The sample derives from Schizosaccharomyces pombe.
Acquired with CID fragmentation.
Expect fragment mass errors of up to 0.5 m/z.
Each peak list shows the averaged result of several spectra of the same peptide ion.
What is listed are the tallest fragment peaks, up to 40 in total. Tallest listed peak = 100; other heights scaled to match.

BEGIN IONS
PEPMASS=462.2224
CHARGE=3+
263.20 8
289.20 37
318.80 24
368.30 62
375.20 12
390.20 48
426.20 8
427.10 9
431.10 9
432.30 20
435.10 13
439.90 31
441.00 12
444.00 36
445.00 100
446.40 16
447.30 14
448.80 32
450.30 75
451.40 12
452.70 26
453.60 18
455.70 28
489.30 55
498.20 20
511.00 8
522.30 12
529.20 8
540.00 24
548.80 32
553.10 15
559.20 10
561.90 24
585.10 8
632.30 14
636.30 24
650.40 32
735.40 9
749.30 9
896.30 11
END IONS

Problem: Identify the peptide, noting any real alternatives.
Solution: FDTSAQVM(ox)VTGGR (confidence 99%)

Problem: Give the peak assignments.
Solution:
y3: 289.20
y4: 390.20
y5: 489.30
y6: 636.30
y6²⁺: 318.80
y7: 735.40
y7²⁺: 368.30
y8²⁺: 432.30
y11²⁺: 561.90
b2: 263.20
b5: 522.30
b6: 650.40
b7: 749.30
b7²⁺: 375.20
b8: 896.30
b8²⁺: 448.80
b9²⁺: 498.20
b10²⁺: 548.80
b6-H2O: 632.30
b8-H2O²⁺: 439.90
b10-H2O²⁺: 540.00

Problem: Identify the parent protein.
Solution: Small ribosomal subunit protein eS4B (rps402, Q9USW5), residues 175 to 187; it is shared, with other genes numbering 2.

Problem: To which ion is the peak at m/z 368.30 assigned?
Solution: The ion observed at m/z 368.30 is y7²⁺. It represents the last 7 residues (VMVTGGR), charge 2+.

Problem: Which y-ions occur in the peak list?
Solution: y3, y4, y5, y6, y7, y8 and y11.